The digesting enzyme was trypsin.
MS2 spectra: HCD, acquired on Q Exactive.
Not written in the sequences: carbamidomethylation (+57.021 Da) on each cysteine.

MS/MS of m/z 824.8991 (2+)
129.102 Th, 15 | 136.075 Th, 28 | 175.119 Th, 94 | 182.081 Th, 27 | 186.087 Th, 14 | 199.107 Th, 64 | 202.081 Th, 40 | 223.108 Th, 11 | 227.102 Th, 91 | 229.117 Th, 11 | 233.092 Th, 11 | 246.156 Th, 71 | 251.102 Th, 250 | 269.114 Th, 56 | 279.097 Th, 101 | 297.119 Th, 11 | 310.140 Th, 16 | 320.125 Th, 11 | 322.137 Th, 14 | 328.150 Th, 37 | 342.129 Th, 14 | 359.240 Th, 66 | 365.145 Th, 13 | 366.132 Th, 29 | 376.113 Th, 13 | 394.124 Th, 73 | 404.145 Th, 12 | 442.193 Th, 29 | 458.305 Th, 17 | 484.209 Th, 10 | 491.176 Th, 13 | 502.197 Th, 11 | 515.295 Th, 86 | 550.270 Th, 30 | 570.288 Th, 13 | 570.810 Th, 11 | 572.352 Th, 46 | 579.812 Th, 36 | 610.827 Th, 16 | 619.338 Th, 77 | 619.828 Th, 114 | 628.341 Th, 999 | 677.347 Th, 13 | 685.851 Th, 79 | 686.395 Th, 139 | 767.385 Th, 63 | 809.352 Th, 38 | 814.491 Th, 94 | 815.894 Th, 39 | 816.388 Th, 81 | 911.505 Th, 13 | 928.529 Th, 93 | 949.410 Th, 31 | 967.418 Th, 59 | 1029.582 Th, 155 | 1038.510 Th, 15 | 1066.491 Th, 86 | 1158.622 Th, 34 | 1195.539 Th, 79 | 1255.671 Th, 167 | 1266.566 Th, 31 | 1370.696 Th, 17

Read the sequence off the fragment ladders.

The neutral mass is 1647.784 Da for the 2+ precursor at m/z 824.8991.

y ladder as read from the C-terminus, with water plus a proton (19.018) as the base:
y1 175.119: +156.101 = R
y2 246.156: +71.037 = A
y3 359.240: +113.084 = L/I
y4 458.305: +99.065 = V
y5 572.352: +114.047 = N
y6 686.395: +114.043 = N
y7 814.491: +128.096 = K
y8 928.529: +114.038 = N
y9 1029.582: +101.053 = T
y10 1158.622: +129.040 = E
y11 1255.671: +97.049 = P
y12 1370.696: +115.025 = D
Remainder from the last y ion to MH+: 278.09 = a mass that would fit D + Y, or F + M, or M + M(+15.99)

b series from the N-terminal end, starting value H+ (1.007):
b2 279.097: +278.090 = a mass that would fit D + Y, or F + M, or M + M(+15.99)
b3 394.124: +115.027 = D
b4 491.176: +97.052 = P

These steps get as far as (278.090 Da)DPETNKNNVLAR, leaving the gaps open. Each L may be isoleucine.

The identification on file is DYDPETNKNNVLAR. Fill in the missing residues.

The gap of 278.090 is DY, calculated 278.090.
Calculated mass 1647.785 Da; observed 1647.784 Da.

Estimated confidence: 0.99
Interpreted peaks:
m/z 136.075: Y immonium
m/z 175.119: y1
m/z 199.107: int. PE-CO
m/z 227.102: int. PE
m/z 246.156: y2
m/z 251.102: a2
m/z 279.097: b2
m/z 310.140: int. PET-H2O
m/z 328.150: int. PET
m/z 342.129: int. DPE
m/z 359.240: y3
m/z 366.132: a3
m/z 376.113: b3-H2O
m/z 394.124: b3
m/z 442.193: int. PETN
m/z 458.305: y4
m/z 491.176: b4
m/z 515.295: y9++
m/z 570.288: int. PETNK
m/z 570.810: y10-H2O++
m/z 572.352: y5
m/z 579.812: y10++
m/z 619.338: y11-H2O++
m/z 619.828: y11-NH3++
m/z 628.341: y11++
m/z 677.347: y12-NH3++
m/z 685.851: y12++
m/z 686.395: y6
m/z 767.385: y13++
m/z 814.491: y7
m/z 815.894: parent-H2O++
m/z 816.388: parent-NH3++
m/z 911.505: y8-NH3
m/z 928.529: y8
m/z 1029.582: y9
m/z 1158.622: y10
m/z 1255.671: y11
m/z 1370.696: y12